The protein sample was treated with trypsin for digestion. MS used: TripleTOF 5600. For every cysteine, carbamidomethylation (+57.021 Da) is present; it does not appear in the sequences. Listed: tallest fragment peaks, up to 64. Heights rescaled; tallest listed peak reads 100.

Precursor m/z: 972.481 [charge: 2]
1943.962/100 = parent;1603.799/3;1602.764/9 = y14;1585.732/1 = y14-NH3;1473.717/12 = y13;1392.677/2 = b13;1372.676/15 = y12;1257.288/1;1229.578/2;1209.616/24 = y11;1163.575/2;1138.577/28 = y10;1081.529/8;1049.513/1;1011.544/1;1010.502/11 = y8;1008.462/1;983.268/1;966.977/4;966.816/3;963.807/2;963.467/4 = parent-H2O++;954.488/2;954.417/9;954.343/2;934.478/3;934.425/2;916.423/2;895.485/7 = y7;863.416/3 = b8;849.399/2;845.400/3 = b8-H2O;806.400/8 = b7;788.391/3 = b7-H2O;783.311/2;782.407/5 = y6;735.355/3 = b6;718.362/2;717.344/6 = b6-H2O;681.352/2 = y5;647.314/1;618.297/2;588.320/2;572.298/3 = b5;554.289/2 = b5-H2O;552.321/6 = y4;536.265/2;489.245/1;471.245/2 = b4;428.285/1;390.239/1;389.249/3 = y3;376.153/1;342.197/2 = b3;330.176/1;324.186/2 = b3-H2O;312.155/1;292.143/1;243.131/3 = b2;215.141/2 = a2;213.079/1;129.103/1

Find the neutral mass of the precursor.
The expression (m/z − 1.00728) × 2 evaluates to 1942.947 Da.

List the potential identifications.
ELVETYAGADLTEYTLR
Reliability: 0.99

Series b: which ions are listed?
b2, b3, b4, b5, b6, b7, b8 and b13.